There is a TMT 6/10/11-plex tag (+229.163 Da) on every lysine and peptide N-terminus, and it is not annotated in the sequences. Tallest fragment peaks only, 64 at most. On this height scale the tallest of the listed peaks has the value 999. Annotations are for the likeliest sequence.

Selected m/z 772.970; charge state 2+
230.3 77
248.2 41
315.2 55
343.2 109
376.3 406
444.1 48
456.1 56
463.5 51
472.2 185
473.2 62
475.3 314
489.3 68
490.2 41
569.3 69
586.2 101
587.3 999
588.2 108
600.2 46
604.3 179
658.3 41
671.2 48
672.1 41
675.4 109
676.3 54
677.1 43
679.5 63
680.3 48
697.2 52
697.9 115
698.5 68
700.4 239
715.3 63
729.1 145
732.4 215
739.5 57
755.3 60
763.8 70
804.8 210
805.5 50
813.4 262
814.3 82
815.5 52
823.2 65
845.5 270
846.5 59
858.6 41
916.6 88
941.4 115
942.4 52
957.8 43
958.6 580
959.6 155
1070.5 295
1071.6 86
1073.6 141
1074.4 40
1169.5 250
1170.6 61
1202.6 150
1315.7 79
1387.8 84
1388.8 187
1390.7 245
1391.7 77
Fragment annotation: {"376.3": "y1", "475.3": "y2", "604.3": "y3", "732.4": "y4", "845.5": "y5", "958.6": "y6", "1073.6": "y7", "1202.6": "y8", "343.2": "b1", "472.2": "b2", "587.3": "b3", "700.4": "b4", "813.4": "b5", "941.4": "b6", "1070.5": "b7", "1169.5": "b8", "586.2": "y3-H2O", "715.3": "y4-NH3", "569.3": "b3-H2O", "315.2": "a1", "473.2": "b2 13C", "588.2": "b3 13C", "814.3": "b5 13C", "846.5": "y5 13C", "942.4": "b6 13C", "959.6": "y6 13C", "1071.6": "b7 13C", "1074.4": "y7 13C", "1170.6": "b8 13C"}
Top hit: LEDILQEVK
Assignment confidence: high, 99%
Molecular formula: C64[13C]8H123N13[15N]2O21
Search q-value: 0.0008
Organism: Homo sapiens

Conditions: Species sampled: Homo sapiens. Conditions of this sample: strain: HEK293T; material: cells; extract: streptavidin pull-down of biotinylated proteins; mixed conditions: BioID2 alone, BioID2-polyGP, -polyGA, -polyPA, -polyGR, -polyPR, pools. Protease used: trypsin. MS/MS on Orbitrap Fusion Lumos, fragmentation by CID. Fragment m/z values are accurate only to about 0.5.